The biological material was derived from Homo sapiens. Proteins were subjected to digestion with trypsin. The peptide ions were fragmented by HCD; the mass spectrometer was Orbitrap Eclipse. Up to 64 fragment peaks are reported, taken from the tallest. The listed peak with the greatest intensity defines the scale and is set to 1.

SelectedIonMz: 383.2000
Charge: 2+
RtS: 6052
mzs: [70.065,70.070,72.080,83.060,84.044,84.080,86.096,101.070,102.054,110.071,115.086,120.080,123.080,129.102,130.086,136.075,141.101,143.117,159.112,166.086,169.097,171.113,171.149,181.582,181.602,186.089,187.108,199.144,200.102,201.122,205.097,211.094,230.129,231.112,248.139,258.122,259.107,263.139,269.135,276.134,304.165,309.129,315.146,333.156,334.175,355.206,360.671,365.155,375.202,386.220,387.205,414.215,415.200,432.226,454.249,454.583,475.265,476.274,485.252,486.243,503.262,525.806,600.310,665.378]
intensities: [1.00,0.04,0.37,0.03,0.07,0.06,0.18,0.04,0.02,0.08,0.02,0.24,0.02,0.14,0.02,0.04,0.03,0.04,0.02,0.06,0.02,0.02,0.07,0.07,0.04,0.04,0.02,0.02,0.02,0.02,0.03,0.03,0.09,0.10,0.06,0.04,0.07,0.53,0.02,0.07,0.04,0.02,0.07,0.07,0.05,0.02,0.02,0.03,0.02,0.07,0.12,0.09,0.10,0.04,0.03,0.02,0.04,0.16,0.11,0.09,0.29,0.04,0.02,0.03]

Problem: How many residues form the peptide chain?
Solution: A total of 7 residues.

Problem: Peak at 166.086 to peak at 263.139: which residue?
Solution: It works out to 97.053, which fits proline (P) (residue mass 97.053).

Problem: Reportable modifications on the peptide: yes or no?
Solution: No, there is none to report.

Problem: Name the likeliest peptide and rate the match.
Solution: QFGVAPF
Assignment confidence: very likely

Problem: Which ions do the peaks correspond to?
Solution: 70.065 is immonium P, 72.080 is immonium V, 84.044 is immonium Q-NH3, 101.070 is a1, 120.080 is immonium F, 141.101 is AP-CO internal, 143.117 is VA-CO internal, 166.086 is y1, 169.097 is AP internal, 171.113 is VA internal, 205.097 is FG internal, 248.139 is a2, 258.122 is b2-H2O, 259.107 is b2-NH3, 263.139 is y2, 276.134 is b2, 304.165 is FGV internal, 315.146 is b3-H2O, 333.156 is b3, 334.175 is y3, 375.202 is FGVA internal, 414.215 is b4-H2O, 415.200 is b4-NH3, 432.226 is b4, 475.265 is a5, 485.252 is b5-H2O, 503.262 is b5, 600.310 is b6

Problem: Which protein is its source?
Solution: Collagen alpha-3(VI) chain (COL6A3, P12111), residues 1361 to 1367.

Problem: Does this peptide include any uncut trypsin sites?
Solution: Count: 0.

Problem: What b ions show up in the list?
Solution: b2, b3, b4, b5 and b6.